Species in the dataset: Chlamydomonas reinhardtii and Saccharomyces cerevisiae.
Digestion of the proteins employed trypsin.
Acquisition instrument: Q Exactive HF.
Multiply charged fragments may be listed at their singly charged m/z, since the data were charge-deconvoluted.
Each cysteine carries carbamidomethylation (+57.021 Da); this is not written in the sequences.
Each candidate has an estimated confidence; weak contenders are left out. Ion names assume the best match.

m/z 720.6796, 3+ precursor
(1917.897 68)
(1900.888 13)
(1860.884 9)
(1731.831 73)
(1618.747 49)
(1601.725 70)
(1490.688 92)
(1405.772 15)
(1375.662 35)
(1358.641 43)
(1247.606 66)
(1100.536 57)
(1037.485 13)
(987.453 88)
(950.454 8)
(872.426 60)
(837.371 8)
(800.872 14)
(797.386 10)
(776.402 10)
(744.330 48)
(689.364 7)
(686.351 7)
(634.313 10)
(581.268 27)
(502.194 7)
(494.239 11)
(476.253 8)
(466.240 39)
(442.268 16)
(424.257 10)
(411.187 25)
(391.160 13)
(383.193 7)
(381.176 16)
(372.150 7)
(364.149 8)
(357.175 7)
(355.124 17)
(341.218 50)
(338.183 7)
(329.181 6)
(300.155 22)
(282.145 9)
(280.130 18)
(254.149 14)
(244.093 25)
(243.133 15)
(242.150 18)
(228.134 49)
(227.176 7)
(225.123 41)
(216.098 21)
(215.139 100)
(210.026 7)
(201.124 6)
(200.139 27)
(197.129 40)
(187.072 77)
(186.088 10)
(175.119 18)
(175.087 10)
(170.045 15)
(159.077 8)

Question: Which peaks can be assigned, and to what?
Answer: 175.119 is y1+ +R, 338.183 is y2+ +Y, 466.240 is y3+ +Q, 581.268 is y4+ +D, 744.330 is y5+ +Y, 872.426 is y6+ +K, 987.453 is y7+ +D, 1100.536 is y8+ +I, 1247.606 is y9+ +F, 1375.662 is y10+ +Q, 1490.688 is y11+ +D, 1618.747 is y12+ +Q, 1731.831 is y13+ +L, 1860.884 is y14+ +E, 1917.897 is y15+ +G, 243.133 is b2+ +EL, 300.155 is b3+ +G, 1358.641 is y10-NH3+, 1601.725 is y12-NH3+, 800.872 is y12-H2O++, 950.454 is y15-H2O++, 225.123 is b2-H2O+, 282.145 is b3-H2O+, 411.187 is b4-H2O+, 215.139 is a2+, 159.077 is internal-GE-CO, 187.072 is internal-GE, 216.098 is internal-QD-CO, 242.150 is internal-LQ, 244.093 is internal-QD, 357.175 is internal-LQD, 372.150 is internal-QDQ, 391.160 is internal-DQF

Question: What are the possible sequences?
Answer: ELGELQDQFIDKYDQYR
Posterior probability: 0.99
Alternatives: none

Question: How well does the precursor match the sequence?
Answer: Using the theoretical m/z of 720.6796, one obtains an error of -0.1 ppm.

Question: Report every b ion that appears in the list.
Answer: b2 and b3.